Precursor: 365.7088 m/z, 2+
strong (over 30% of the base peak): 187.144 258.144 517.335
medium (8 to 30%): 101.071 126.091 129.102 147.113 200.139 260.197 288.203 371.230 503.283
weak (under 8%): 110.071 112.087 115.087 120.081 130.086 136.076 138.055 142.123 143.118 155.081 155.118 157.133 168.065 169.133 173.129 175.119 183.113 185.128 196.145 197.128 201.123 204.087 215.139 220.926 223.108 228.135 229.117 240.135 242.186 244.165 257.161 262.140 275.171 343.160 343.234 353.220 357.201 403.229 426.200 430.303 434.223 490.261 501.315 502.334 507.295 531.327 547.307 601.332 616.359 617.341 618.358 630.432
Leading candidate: NLDLAGK - very likely
PTMs: none
Precursor error: +1.3 ppm
Share of listed intensity explained: 21%
Bond coverage: 4 of 6
Order not fixed by the main ion series: N1-L2, A5-G6
Fragment annotation:
129.102: y1-H2O
130.086: y1-NH3
147.113: y1
200.139: a2
228.135: b2
257.161: y3-H2O
258.144: y3-NH3
275.171: y3
343.160: b3
371.230: y4-NH3
503.283: y5

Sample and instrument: Digest: trypsin. These are deconvoluted peaks, so an ion of higher charge, the precursor included, can appear at its 1+ m/z.